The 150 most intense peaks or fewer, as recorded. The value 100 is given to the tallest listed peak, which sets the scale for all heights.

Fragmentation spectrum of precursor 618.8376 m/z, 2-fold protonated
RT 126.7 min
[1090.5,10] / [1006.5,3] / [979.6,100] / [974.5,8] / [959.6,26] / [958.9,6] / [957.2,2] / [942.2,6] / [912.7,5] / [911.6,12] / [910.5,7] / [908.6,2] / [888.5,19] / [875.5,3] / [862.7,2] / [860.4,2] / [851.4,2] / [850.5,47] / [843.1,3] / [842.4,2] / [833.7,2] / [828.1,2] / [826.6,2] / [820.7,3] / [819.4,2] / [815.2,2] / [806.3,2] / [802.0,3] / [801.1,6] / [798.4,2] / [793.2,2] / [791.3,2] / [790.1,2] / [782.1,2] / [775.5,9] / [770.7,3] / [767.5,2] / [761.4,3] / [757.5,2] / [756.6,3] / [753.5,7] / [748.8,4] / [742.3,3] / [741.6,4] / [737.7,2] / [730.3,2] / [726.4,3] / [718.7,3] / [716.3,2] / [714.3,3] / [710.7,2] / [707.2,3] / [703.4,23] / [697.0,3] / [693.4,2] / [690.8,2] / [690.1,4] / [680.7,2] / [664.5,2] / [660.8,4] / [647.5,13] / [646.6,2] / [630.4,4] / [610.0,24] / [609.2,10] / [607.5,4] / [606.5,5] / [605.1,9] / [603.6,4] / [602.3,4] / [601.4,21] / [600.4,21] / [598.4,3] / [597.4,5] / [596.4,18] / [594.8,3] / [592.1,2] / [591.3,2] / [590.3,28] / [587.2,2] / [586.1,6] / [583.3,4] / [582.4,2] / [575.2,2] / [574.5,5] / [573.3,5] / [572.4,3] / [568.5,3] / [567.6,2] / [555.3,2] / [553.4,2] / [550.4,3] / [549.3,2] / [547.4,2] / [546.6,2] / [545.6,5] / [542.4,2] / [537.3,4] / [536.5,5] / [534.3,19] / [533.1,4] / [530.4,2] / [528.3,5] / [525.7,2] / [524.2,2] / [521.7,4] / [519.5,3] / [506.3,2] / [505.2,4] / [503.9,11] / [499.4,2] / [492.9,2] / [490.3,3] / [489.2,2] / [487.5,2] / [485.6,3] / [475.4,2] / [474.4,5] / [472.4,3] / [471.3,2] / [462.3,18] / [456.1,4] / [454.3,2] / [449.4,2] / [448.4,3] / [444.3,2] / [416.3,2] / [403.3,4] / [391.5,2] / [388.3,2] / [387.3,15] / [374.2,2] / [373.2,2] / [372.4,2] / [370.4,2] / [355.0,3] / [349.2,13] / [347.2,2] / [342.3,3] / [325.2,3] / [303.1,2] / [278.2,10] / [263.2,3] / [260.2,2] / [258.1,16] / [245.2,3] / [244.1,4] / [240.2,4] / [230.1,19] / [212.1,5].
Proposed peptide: [Carbamidomethyl]-SLEFLQIAMK
ID confidence: medium, 70%
Also possible: none in contention
Precursor neutral mass: 1235.661 Da
Assignments: y(8) at 979.6; y(7) at 850.5; y(5) at 590.3; b(8) at 959.6; prec-H2O^2 at 610.0; y(6) at 703.4; a(2) at 230.1; b(7) at 888.5; b(4) at 534.3; y(4) at 462.3; b(2) at 258.1; b(3) at 387.3; y(3) at 349.2; b(5) at 647.5; y(2) at 278.2; b(9) at 1090.5; b(6) at 775.5; y(5)-NH3 at 573.3; b(2)-H2O at 240.2; y(5) 13C at 591.3; b(3) 13C at 388.3; y(7) 13C at 851.4

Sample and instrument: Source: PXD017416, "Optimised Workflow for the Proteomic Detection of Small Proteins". The sample is from Bacillus subtilis subsp. subtilis str. 168. Conditions of this sample: strain: 168 trp+; material: cells; extract: trypsin digest; method: LTQ Orbitrap Elite, CID. The enzyme used for digestion was trypsin. Frag. method: CID. Low-resolution MS/MS; allow 0.5 m/z on fragment masses.